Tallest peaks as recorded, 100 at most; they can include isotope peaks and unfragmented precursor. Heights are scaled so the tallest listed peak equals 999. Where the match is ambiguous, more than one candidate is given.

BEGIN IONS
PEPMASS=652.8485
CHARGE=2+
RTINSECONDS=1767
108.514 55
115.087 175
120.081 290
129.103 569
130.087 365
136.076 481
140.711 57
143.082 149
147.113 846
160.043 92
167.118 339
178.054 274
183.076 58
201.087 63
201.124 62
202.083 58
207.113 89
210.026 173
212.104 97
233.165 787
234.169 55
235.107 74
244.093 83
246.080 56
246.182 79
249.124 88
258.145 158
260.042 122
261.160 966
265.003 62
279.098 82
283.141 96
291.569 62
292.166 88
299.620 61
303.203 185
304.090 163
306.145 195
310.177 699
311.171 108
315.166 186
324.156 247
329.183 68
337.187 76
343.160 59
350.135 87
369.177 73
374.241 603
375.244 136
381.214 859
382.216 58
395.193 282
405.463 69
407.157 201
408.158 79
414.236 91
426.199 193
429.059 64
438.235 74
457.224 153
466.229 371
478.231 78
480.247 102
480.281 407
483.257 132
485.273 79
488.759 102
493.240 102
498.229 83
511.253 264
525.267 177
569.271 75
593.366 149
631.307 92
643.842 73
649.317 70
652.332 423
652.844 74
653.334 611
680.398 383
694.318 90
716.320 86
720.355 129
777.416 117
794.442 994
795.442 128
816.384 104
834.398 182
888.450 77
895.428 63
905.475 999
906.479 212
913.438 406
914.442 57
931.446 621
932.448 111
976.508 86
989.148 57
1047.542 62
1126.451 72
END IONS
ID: KEAAE(-h2o)NSLVAYK
ID confidence: probable
Modified residues: dehydration on E5
Calculated monoisotopic mass: 1303.6772 Da
Precursor error: +4.0 ppm
Backbone bonds with an ion: 10 of 11
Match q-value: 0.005
Order taken from the database: K1-E2
Peak labels:
m/z 129.10: y1-H2O
m/z 130.09: y1-NH3
m/z 136.08: Y immonium
m/z 147.11: y1
m/z 258.15: b2
m/z 292.17: y2-H2O
m/z 310.18: y2
m/z 311.17: b3-H2O
m/z 315.17: int. NSL
m/z 329.18: b3
m/z 381.21: y3
m/z 382.22: y3 13C
m/z 414.24: int. NSLV
m/z 426.20: int. E(-h2o)NSL
m/z 480.25: y9-NH3²⁺
m/z 480.28: y4
m/z 483.26: a5
m/z 488.76: y9²⁺
m/z 493.24: b5-H2O
m/z 511.25: b5
m/z 593.37: y5
m/z 643.84: p-H2O²⁺
m/z 652.84: p²⁺
m/z 680.40: y6
m/z 694.32: b7-H2O
m/z 777.42: y7-NH3
m/z 794.44: y7
m/z 795.44: y7 13C
m/z 888.45: y8-NH3
m/z 905.48: y8
m/z 906.48: y8 13C
m/z 976.51: y9
m/z 1047.54: y10

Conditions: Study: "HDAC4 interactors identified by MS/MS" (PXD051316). Organism: Homo sapiens. Conditions of this sample: strain: SK-LMS-1; material: cell lysate; genotype: HDAC4-GFP expression; treatment: HDAC4-GFP pull-down (GFP-Trap beads); extract: immunoprecipitate, in-gel trypsin digest; method: nano LC-MS/MS, Top20 data-dependent acquisition. Proteins were proteolysed with trypsin. The peptide ions were fragmented by HCD.